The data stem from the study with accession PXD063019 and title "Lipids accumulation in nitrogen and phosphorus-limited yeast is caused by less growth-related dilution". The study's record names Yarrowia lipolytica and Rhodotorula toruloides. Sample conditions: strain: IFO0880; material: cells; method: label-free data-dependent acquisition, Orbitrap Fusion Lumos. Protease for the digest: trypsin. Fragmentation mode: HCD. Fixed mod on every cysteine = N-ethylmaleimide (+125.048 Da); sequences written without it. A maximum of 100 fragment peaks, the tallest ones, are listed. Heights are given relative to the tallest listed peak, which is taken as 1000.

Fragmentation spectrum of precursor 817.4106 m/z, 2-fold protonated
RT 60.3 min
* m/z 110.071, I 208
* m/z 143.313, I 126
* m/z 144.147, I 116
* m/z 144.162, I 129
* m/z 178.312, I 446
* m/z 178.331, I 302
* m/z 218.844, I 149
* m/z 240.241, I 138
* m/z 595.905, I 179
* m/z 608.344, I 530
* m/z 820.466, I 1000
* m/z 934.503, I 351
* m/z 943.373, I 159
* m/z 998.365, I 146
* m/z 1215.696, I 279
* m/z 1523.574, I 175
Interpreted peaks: 820.466 is y_8, 934.503 is y_9, 1215.696 is y_12, 608.344 is y_12^2, 110.071 is immonium H
Ranked matches:
  TSDDPALNPPHTLGAK (0.60)